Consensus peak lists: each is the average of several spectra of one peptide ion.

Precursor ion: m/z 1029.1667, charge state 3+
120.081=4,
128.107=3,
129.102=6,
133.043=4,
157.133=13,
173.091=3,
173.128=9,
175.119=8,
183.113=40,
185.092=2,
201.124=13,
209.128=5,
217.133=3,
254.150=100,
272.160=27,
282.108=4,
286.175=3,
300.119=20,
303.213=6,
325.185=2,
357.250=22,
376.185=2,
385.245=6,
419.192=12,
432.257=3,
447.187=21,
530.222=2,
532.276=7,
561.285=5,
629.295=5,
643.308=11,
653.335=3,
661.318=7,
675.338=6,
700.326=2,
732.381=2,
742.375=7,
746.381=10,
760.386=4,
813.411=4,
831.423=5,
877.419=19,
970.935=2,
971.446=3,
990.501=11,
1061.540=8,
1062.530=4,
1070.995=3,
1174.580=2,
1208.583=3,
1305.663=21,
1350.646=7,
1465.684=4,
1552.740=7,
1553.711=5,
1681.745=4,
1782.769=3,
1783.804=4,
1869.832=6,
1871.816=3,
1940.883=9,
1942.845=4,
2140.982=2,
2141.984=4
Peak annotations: 175.12 -> y1, 303.21 -> y2, 432.26 -> y3, 1062.53 -> y9, 1553.71 -> y13, 1783.80 -> y15, 971.45 -> y17++, 2141.98 -> y19, 201.12 -> b2, 272.16 -> b3, 385.25 -> b4, 831.42 -> b8, 183.11 -> b2-H2O, 254.15 -> b3-H2O, 813.41 -> b8-H2O, 173.13 -> a2, 357.25 -> a4, 173.09 -> int. TA, 185.09 -> int. PS, 282.11 -> int. PSD-H2O, 286.18 -> int. TAI, 300.12 -> int. PSD, 376.19 -> int. DFI, 447.19 -> int. PSDF, 661.32 -> int. PSDFIT, 120.08 -> immonium F, 133.04 -> immonium C(cam)
Proposed sequence: VTAIPSDFITVASTESC[+57.0215]PFAIMAN[+0.9840]EEKR (prob. 90%)
Chemical formula: C134H213N33O46S2
Calculated monoisotopic mass: 3084.4784 Da
Bond coverage: 12 of 27
Species: Escherichia coli

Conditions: The sample was taken from Escherichia coli. Fragmented using HCD.